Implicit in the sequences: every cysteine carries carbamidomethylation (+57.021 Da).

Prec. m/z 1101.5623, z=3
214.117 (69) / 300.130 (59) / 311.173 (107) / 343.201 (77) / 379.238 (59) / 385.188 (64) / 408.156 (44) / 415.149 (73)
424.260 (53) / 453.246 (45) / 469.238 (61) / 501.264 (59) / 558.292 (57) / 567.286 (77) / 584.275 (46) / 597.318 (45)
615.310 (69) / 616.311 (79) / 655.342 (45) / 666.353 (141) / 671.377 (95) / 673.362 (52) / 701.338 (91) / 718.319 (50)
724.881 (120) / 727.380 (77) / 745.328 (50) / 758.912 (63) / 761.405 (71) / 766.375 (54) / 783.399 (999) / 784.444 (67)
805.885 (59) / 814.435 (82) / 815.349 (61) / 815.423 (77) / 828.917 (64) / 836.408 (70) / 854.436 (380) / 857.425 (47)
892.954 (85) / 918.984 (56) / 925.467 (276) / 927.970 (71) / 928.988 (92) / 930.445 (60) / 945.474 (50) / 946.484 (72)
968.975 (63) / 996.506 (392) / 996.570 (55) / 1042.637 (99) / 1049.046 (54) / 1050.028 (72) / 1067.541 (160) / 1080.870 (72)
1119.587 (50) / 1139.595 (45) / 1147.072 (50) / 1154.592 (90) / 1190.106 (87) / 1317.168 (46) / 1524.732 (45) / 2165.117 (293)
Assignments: 501.264 [y5] | 558.292 [y6] | 615.310 [y7] | 783.399 [y9] | 854.436 [y10] | 925.467 [y11] | 996.506 [y12] | 1067.541 [y13] | 724.881 [y18^2] | 945.474 [y25^2] | 1317.168 [y32^2] | 343.201 [b4] | 814.435 [b9] | 2165.117 [b25] | 766.375 [y9-NH3] | 815.423 [y21-H2O^2] | 424.260 [b5-H2O] | 214.117 [int NV] | 311.173 [int AAPA] | 453.246 [int PAAAAA]
Top candidate: ALASVDIGSLICNVGAGGGAAPAAAAAAAAPAGGDAPAK (probable)
Molecular formula: C140H232N42O48S
Calculated mass: 3301.6725 Da
Precursor mass error: -2.2 ppm
Bonds covered: 14 of 38
Neutral mass: 3301.665 Da
Order taken from the database: A1-S4, V5-I7, G8-S9, L10-V14, G15-A21, P22-A25, P31-A32, D35-K39

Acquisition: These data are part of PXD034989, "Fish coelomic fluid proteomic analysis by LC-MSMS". Cleavage enzyme: trypsin. These spectra were measured on timsTOF Pro.